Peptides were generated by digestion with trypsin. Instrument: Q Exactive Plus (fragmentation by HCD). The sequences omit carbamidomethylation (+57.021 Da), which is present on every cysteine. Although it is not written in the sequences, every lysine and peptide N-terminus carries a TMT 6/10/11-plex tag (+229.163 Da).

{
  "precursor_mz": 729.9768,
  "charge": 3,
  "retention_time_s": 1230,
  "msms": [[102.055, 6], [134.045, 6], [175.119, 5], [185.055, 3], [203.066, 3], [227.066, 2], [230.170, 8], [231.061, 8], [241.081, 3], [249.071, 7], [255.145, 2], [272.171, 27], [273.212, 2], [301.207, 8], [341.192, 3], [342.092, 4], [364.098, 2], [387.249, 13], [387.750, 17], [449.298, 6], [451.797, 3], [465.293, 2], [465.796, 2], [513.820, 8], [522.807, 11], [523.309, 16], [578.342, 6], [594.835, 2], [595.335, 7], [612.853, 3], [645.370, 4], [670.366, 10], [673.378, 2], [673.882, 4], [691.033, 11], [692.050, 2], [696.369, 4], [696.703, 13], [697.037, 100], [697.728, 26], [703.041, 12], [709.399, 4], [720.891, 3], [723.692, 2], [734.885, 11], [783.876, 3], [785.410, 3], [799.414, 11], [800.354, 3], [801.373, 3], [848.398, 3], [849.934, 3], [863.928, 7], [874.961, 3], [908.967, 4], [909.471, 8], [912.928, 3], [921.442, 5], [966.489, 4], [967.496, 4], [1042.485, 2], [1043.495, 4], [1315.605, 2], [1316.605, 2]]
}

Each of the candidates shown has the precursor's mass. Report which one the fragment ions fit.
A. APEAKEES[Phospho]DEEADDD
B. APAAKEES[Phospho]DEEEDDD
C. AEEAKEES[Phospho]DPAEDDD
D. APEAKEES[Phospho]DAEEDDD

B, which is APAAKEES[Phospho]DEEEDDD.

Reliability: 99%
Peak assignments:
ion	m/z
E immonium	102.06
y1	134.05
tag ion	230.17
y2-H2O	231.06
y2	249.07
a1	273.21
b1	301.21
y3	364.10
b5²⁺	449.30
b6²⁺	513.82
b7²⁺	578.34
b8-H3PO4²⁺	612.85
b9-H3PO4²⁺	670.37
b10-H3PO4²⁺	734.89
b10²⁺	783.88
b11-H3PO4²⁺	799.41
b11²⁺	848.40
b12-H3PO4²⁺	863.93
b13-H3PO4²⁺	921.44